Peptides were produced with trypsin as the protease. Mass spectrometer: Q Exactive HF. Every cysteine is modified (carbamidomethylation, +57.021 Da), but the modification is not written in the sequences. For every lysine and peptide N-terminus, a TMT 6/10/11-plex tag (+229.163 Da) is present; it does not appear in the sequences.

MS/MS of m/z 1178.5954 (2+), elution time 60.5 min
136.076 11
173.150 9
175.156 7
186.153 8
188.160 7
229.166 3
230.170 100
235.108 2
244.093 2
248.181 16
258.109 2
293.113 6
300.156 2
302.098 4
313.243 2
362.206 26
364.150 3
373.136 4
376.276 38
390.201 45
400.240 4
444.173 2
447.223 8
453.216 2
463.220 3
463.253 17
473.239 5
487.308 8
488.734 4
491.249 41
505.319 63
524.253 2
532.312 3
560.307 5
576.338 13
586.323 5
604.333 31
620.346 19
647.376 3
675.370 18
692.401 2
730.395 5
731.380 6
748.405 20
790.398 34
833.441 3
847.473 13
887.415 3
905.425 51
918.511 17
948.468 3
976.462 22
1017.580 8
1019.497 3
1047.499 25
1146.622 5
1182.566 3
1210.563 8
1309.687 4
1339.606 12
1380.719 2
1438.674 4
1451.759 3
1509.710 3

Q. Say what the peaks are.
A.
- 376.276: y1 +K
- 505.319: y2 +E
- 620.346: y3 +D
- 748.405: y4 +Q
- 847.473: y5 +V
- 918.511: y6 +A
- 1017.580: y7 +V
- 1146.622: y8 +E
- 1309.687: y9 +Y
- 1380.719: y10 +A
- 1451.759: y11 +A
- 390.201: b1 +C
- 491.249: b2 +T
- 604.333: b3 +L
- 675.370: b4 +A
- 790.398: b5 +D
- 905.425: b6 +D
- 976.462: b7 +A
- 1047.499: b8 +A
- 1210.563: b9 +Y
- 1339.606: b10 +E
- 1438.674: b11 +V
- 1509.710: b12 +A
- 487.308: y2-H2O
- 730.395: y4-H2O
- 731.380: y4-NH3
- 473.239: b2-H2O
- 586.323: b3-H2O
- 887.415: b6-H2O
- 362.206: a1
- 463.253: a2
- 576.338: a3
- 647.376: a4
- 948.468: a7
- 1182.566: a9
- 235.108: int(AY)
- 244.093: int(QD)
- 258.109: int(DAA)
- 293.113: int(YE)
- 300.156: int(LAD)
- 302.098: int(ADD)
- 364.150: int(AYE)
- 373.136: int(QDE)
- 463.220: int(AYEV)
- 136.076: immonium Y
- 230.170: cleaved tag

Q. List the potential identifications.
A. CTLADDAAYEVAVQDEK - very strong

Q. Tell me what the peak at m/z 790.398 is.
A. The ion at m/z 790.398 is b5, corresponding to the first 5 residues (CTLAD), charge 1+.

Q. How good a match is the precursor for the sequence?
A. The theoretical value, m/z 1178.5908, yields a relative error of +3.9 ppm.